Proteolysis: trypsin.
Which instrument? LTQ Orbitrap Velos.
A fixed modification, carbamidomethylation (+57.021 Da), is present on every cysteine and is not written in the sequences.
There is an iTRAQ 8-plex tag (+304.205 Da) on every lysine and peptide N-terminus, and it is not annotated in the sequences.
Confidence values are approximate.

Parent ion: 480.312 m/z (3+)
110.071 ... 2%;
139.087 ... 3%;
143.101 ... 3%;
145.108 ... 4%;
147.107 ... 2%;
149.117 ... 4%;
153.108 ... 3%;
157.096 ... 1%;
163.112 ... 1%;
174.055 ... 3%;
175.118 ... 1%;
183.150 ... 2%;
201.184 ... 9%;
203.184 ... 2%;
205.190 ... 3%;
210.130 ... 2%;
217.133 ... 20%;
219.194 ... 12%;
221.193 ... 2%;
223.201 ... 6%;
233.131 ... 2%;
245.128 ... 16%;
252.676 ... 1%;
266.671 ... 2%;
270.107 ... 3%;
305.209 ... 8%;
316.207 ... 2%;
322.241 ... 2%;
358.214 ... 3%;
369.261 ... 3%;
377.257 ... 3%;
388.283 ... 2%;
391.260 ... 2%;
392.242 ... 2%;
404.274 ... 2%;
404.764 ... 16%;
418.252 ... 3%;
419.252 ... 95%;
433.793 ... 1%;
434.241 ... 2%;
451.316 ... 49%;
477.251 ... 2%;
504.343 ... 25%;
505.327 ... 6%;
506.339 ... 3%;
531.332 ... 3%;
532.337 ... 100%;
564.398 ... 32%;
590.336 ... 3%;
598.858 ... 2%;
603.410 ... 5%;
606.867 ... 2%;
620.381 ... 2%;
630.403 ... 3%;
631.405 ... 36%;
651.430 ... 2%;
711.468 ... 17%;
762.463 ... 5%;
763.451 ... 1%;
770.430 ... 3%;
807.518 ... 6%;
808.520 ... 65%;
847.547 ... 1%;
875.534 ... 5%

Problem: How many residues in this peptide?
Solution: Peptide length = 7 residues.

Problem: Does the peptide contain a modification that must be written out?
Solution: Nope.

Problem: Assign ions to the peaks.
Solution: {"451.316": "y1 +K", "564.398": "y2 +L", "711.468": "y3 +F", "808.520": "y4 +P", "404.764": "y4^2", "419.252": "b1 +N", "532.337": "b2 +I", "631.405": "b3 +V", "391.260": "a1", "504.343": "a2", "603.410": "a3", "217.133": "PF-28 internal", "245.128": "PF internal", "305.209": "tag ion"}

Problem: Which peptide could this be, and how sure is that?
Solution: NIVPFLK
P(correct): 99%

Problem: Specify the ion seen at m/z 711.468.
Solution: The identity of the m/z 711.468 peak is y3: the last 3 residues (FLK), charge 1+.